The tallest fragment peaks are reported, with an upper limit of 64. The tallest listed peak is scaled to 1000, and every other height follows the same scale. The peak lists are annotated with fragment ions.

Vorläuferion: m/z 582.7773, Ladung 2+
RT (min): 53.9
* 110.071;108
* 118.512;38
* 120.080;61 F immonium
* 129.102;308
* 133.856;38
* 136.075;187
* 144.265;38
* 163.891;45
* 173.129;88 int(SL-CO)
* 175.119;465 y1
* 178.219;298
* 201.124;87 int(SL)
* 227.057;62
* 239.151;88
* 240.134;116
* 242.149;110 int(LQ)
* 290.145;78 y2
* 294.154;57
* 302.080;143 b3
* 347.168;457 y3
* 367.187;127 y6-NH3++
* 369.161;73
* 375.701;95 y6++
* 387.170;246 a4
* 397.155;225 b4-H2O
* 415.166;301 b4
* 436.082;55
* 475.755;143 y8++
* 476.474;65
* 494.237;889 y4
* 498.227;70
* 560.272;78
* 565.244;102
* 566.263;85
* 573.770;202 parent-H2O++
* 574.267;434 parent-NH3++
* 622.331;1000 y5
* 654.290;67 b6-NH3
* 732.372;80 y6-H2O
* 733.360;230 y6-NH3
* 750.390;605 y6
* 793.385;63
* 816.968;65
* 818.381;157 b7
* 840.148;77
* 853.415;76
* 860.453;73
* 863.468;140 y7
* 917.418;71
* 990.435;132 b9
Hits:
- C[Pyro-carbamidomethyl]ASLQKFGDR [75%]
Precursor neutral mass: 1163.540 Da

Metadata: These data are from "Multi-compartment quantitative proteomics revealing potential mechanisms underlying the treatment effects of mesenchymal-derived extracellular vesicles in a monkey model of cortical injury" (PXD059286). Species sampled: Macaca mulatta. Sample conditions: material: depleted plasma; health: cortical injury of primary motor cortex; time: 14 days after injury (before second infusion). The peptides result from digestion with trypsin. Data were collected with HCD fragmentation on Orbitrap Fusion Lumos.